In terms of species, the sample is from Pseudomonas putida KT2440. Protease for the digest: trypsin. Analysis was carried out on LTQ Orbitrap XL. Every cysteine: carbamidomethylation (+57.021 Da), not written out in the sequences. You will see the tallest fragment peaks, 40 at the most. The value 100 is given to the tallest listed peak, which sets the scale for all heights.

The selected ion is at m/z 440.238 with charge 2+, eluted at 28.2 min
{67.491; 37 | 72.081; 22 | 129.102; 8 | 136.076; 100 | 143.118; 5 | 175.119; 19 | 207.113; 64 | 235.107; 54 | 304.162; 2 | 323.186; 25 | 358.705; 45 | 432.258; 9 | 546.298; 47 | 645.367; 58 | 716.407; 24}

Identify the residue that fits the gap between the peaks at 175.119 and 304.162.
Subtraction gives 129.043, which matches the residue mass of glutamate (E) (129.043).

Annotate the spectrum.
mz,ion
175.12,y1
304.16,y2
432.26,y3
546.30,y4
645.37,y5
323.19,y5^2+
716.41,y6
358.71,y6^2+
235.11,b2
207.11,a2
72.08,immonium V
136.08,immonium Y

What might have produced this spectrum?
{"YAVNKER": "99%"}

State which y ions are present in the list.
y1, y2, y3, y4, y5 and y6.